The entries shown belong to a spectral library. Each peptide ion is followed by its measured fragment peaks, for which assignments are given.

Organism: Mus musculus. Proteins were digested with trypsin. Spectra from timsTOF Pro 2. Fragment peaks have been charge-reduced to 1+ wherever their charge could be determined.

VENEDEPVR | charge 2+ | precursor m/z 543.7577
229.114 9 b2
371.237 25 y3
418.227 21
427.710 5
456.226 7
461.225 5
482.267 5 y4-H2O
497.747 15
500.283 22 y4
519.275 12
522.285 5
526.253 6
615.308 37 y5
647.333 17
711.378 20
720.314 13
726.339 5 y6-H2O
730.370 9
744.350 22 y6
748.382 43
791.350 11
831.418 10
841.372 5 y7-NH3
842.367 6
858.392 100 y7
877.405 19
888.403 94
894.393 5
895.417 61
899.460 5
969.427 5 y8-H2O
970.423 6
987.437 24 y8
998.406 10
1068.459 13
1084.571 10
1088.516 74
1090.554 5
1107.568 18
1986.953 12
Match probability: 0.99